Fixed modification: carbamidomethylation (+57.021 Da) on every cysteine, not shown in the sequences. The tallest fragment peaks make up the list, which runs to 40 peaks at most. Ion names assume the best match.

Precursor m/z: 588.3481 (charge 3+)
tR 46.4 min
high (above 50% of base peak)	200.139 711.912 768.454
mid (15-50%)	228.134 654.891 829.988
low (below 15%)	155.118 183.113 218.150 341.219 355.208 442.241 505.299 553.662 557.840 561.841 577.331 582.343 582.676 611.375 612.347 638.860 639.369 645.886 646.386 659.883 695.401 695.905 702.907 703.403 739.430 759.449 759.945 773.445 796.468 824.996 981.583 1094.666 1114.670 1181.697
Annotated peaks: 218.15 (y2 +AK), 355.21 (y3 +H), 442.24 (y4 +S), 612.35 (y6 +GI), 796.47 (y8 +AL), 505.30 (y10^2 +GR), 561.84 (y11^2 +I), 611.38 (y12^2 +V), 654.89 (y13^2 +S), 711.91 (y14^2 +N), 768.45 (y15^2 +L), 825.00 (y16^2 +L), 228.13 (b2 +NL), 341.22 (b3 +L), 773.45 (b15^2), 645.89 (y13-H2O^2), 702.91 (y14-H2O^2), 703.40 (y14-NH3^2), 759.45 (y15-H2O^2), 759.95 (y15-NH3^2), 695.91 (b14-H2O^2), 200.14 (a2), 582.34 (precursor-H2O^3), 582.68 (precursor-NH3^3), 646.39 (y13-H2O^2 iso1)
Putative peptide: NLLNSVIGRALGISHAK (prob. 0.99)
Modifications: none; Precursor error: +0.6 ppm; Cleavages seen: 12 of 16; Precursor neutral mass: 1762.022 Da; Residues whose order the peaks leave open: G8-R9, A10-L11, G12-I13, A16-K17

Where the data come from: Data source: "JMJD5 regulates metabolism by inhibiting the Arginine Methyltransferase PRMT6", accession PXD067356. Species in the dataset: Homo sapiens and Mus musculus. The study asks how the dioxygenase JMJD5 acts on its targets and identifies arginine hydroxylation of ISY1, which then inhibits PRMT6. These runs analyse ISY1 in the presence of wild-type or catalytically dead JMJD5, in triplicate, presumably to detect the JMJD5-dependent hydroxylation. Sample conditions: genotype: JMJD5 catalytically dead mutant. The proteins underwent trypsin digestion. Run on Orbitrap Fusion Lumos, fragmented with HCD.